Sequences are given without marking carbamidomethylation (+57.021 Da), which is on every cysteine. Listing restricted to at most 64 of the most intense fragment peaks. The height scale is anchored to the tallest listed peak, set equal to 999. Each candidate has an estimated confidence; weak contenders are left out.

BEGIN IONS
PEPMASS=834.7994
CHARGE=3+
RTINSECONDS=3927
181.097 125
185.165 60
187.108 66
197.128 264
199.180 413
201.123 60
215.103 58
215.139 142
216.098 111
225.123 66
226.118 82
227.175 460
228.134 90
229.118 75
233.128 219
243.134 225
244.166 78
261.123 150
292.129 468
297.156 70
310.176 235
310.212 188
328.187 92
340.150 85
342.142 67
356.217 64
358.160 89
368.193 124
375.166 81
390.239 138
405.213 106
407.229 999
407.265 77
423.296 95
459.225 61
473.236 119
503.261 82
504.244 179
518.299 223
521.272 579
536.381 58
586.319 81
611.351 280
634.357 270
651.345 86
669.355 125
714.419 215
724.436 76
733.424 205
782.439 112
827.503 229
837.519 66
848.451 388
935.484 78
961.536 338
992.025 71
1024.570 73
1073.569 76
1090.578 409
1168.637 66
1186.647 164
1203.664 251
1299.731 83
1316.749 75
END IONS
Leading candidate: LLYQPVIGSSQLLELDVLNPYK (0.99)
Chemical formula: C117H188N26O34; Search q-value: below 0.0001; From protein: Exported protein (VSAL_I1433, B6EKU5); Protein positions: 791-812; Species: Aliivibrio salmonicida; Order taken from the database: P5-V6, G8-Q11, Y21-K22
Peak labels: 310.176 = y2 +YK | 407.229 = y3 +P | 521.272 = y4 +N | 634.357 = y5 +L | 733.424 = y6 +V | 848.451 = y7 +D | 961.536 = y8 +L | 1090.578 = y9 +E | 1203.664 = y10 +L | 1316.749 = y11 +L | 227.175 = b2 +LL | 390.239 = b3 +Y | 518.299 = b4 +Q | 714.419 = b6 +PV | 827.503 = b7 +I | 1186.647 = b11 | 1299.731 = b12 +L | 503.261 = y4-H2O | 504.244 = y4-NH3 | 1168.637 = b11-H2O | 199.180 = a2 | 187.108 = internal DV-CO | 197.128 = internal PV | 201.123 = internal LD-CO | 215.103 = internal DV | 215.139 = internal LE-CO | 216.098 = internal SQ | 225.123 = internal LE-H2O | 226.118 = internal QP | 228.134 = internal LN | 229.118 = internal LD | 233.128 = internal PY-CO | 243.134 = internal LE | 261.123 = internal PY | 292.129 = internal YQ | 310.212 = internal PVI | 328.187 = internal LDV | 340.150 = internal ELD-H2O | 356.217 = internal LLE | 358.160 = internal ELD | 375.166 = internal NPY | 405.213 = internal LYQ

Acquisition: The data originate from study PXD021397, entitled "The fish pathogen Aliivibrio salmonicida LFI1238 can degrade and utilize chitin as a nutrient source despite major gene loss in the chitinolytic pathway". Sample: Aliivibrio salmonicida LFI1238. The sample: strain: LFI1238; medium: minimal medium with 1% beta-chitin as sole carbon source; time: mid-exponential phase. Proteins were subjected to digestion with trypsin. Tandem mass spectra were obtained on Q Exactive by means of HCD fragmentation.